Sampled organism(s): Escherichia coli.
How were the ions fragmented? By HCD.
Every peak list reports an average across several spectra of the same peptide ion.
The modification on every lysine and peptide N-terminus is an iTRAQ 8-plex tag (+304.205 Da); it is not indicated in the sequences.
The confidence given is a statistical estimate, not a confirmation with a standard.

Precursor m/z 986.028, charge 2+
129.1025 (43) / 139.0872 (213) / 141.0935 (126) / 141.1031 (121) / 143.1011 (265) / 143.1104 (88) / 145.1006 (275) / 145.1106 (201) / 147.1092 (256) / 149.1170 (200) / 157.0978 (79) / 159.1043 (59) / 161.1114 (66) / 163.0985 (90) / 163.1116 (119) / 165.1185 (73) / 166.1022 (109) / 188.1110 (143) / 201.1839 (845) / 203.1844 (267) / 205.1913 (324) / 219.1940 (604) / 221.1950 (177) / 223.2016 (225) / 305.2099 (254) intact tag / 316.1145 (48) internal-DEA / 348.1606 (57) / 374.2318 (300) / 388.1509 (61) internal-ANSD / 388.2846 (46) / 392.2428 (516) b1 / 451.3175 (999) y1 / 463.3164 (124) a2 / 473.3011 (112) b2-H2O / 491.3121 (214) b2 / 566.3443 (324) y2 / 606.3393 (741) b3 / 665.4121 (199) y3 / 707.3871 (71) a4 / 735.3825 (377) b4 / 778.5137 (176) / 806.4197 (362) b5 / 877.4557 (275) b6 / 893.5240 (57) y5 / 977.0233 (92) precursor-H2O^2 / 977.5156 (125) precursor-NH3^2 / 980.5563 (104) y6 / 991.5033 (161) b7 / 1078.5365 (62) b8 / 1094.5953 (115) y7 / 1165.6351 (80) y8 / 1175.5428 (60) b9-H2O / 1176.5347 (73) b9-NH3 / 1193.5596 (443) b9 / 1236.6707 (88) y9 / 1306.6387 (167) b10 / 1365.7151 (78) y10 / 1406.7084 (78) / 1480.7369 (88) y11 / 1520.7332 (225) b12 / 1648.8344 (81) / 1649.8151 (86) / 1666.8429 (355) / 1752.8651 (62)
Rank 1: SVDEAANSDIVDK [confident, 99%]
Molecular formula: C69[13C]14H139N21[15N]2O31; Calculated mass: 1970.0418 Da; Bonds covered: 12 of 12; Order not fixed by the main ion series: none